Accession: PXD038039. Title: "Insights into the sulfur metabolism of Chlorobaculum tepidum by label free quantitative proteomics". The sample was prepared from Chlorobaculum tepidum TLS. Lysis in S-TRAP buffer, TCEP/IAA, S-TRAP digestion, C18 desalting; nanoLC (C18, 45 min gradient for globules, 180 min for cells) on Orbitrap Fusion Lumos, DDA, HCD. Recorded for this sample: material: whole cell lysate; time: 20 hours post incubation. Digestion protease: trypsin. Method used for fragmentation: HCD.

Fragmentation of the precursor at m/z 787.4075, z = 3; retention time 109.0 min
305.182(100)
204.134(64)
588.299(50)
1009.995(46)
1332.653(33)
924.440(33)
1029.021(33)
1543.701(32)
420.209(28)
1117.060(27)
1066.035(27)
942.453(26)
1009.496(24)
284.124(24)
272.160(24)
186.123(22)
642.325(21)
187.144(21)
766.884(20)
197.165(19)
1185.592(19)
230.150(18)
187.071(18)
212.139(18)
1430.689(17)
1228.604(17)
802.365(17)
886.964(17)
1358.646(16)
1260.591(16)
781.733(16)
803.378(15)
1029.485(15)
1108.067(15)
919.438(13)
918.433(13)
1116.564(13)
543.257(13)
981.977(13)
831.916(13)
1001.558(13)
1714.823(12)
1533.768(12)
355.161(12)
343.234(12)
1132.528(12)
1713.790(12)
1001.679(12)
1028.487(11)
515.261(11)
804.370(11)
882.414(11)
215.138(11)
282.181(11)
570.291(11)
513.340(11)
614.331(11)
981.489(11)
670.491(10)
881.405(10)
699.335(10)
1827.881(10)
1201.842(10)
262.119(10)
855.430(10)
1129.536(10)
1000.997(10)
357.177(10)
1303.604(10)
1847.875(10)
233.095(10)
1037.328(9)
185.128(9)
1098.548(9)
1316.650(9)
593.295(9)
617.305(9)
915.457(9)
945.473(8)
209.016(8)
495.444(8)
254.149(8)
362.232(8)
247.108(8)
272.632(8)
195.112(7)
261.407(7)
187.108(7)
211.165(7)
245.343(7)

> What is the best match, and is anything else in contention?
KTLGLGEESIFSRPEQPADTGK
Match probability: 99%

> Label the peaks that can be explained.
305.182 [y3], 204.134 [y2], 588.299 [y6], 1009.995 [y19^2 iso1], 1332.653 [y12], 924.440 [y17^2], 420.209 [y4], 1117.060 [y21^2 iso1], 1066.035 [y20^2], 942.453 [y9], 1009.496 [y19^2], 284.124 [int PAD], 272.160 [int TLG], 186.123 [y2-H2O], 187.144 [int TL-CO], 766.884 [y14^2], 1185.592 [y11], 230.150 [b2], 187.071 [int GE], 212.139 [b2-H2O], 886.964 [b16^2], 781.733 [parent-NH3^3], 1116.564 [y21^2], 355.161 [int PEQ], 343.234 [b3], 215.138 [int TL], 570.291 [y6-H2O], 513.340 [b5], 699.335 [y7-NH3], 357.177 [int GLGE], 1847.875 [y17], 1098.548 [y10], 593.295 [y11^2], 254.149 [int TLG-H2O], 187.108 [y2-NH3]

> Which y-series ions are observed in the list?
y2, y3, y4, y6, y9, y10, y11, y12, y14, y17, y19, y20 and y21.

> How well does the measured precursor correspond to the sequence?
Compared with the calculated m/z (787.4079), the error amounts to -0.5 ppm.

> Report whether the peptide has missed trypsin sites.
The sequence shows 1: after K1.

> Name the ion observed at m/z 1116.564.
The identity of the m/z 1116.564 peak is y21^2: the last 21 residues (TLGLGEESIFSRPEQPADTGK), charge 2+.